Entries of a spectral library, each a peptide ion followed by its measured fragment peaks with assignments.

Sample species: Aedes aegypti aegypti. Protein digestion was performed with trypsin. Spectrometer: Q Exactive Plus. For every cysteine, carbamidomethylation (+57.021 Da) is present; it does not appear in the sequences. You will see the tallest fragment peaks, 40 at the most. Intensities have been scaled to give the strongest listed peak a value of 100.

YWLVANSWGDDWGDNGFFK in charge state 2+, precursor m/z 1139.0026
110.07	4	?
120.08	10	imm F
129.10	7	y1-H2O
130.07	6	?
136.08	22	imm Y
138.05	4	?
147.11	6	y1
159.09	15	imm W
185.16	6	int LV-CO
187.09	5	?
191.08	23	?
204.09	5	?
213.16	6	int LV
272.18	4	int WL-CO
294.18	10	y2
300.17	7	int WL
322.15	33	a2
334.18	3	?
346.18	8	?
350.15	100	b2
399.24	6	int WLV
421.19	6	?
463.23	43	b3
498.27	8	y4
562.30	6	b4
612.31	20	y5
633.34	4	b5
727.34	6	y6
784.36	18	y7
970.44	20	y8
1085.47	11	y9
1200.50	5	y10
1257.52	25	y11
1443.60	14	y12
1530.62	11	y13
1627.66	5	y14-NH3
1644.67	12	y14
1698.68	5	y15-NH3
1715.71	18	y15
1814.78	8	y16
Assignment confidence: 99%

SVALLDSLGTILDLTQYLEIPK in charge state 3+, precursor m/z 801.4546
110.07	12	?
120.08	29	?
129.10	20	y1-H2O
136.08	27	imm Y
147.11	18	y1
159.11	54	a2
169.13	15	?
173.13	9	int SL-CO
185.13	9	int AL
187.11	44	b2
201.12	10	int SL
203.18	9	?
221.19	34	?
226.15	13	y2-H2O
244.17	100	y2
258.14	57	b3
266.19	12	?
294.18	12	?
342.20	9	int LLD
357.25	20	y3
371.23	23	b4
390.13	33	?
406.20	9	int YLE
455.27	26	?
486.29	12	y4
487.19	12	?
569.29	9	?
599.38	10	y5
601.86	82	?
646.35	9	?
655.36	20	?
762.44	17	y6
890.50	13	y7
909.53	67	?
939.52	9	b10-H2O
991.55	19	y8
1105.64	12	?
1219.66	17	y10
1332.74	13	y11
1383.69	37	?
Assignment confidence: 99%

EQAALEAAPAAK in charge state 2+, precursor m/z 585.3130
102.06	20	a1
110.07	25	?
120.08	10	?
129.07	34	?
129.10	38	y1-H2O
130.09	8	y1-NH3
136.08	42	?
147.08	17	?
147.11	16	y1
169.10	7	int AP
175.12	9	?
195.08	6	?
212.10	10	?
218.15	16	y2
223.07	7	?
240.10	66	b2-H2O
240.13	15	int AAP
241.08	8	b2-NH3
243.13	8	int LE
258.11	29	b2
258.14	6	?
283.14	7	?
289.19	6	y3
311.13	92	b3-H2O
314.17	8	int ALE
329.15	10	b3
338.18	11	?
354.18	8	?
369.26	18	?
382.17	32	b4-H2O
385.21	7	int AALE
386.24	100	y4
456.24	5	?
457.28	19	y5
528.31	32	y6
639.35	7	y7-H2O
657.36	47	y7
770.44	34	y8
841.47	20	y9
912.52	26	y10
Assignment confidence: 99%

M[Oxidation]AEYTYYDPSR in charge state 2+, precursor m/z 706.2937
127.09	8	?
136.08	8	imm Y
155.08	12	b2-CH4SO
175.12	6	y1
191.08	36	a2
219.08	56	b2
237.12	3	int YT-CO
247.11	1	int YT-H2O
256.09	7	?
256.13	2	?
265.12	4	int YT
266.11	2	?
284.12	14	b3-CH4SO
293.11	3	int EY
330.11	4	b3-H2O
341.19	4	y3-H2O
342.18	7	y3-NH3
348.12	42	b3
359.20	100	y3
374.13	2	?
376.15	2	int YDP
447.19	3	b4-CH4SO
474.23	9	y4
475.18	2	?
483.19	2	a4
485.17	1	?
511.19	3	b4
594.22	3	b5-H2O
637.29	16	y5
665.29	3	?
674.29	2	prec-CH4SO^2
800.35	27	y6
883.39	1	y7-H2O
901.40	38	y7
1046.45	2	y8-H2O
1064.47	40	y8
1175.50	5	y9-H2O
1193.51	22	y9
1264.55	7	y10
1274.53	5	?
Assignment confidence: 99%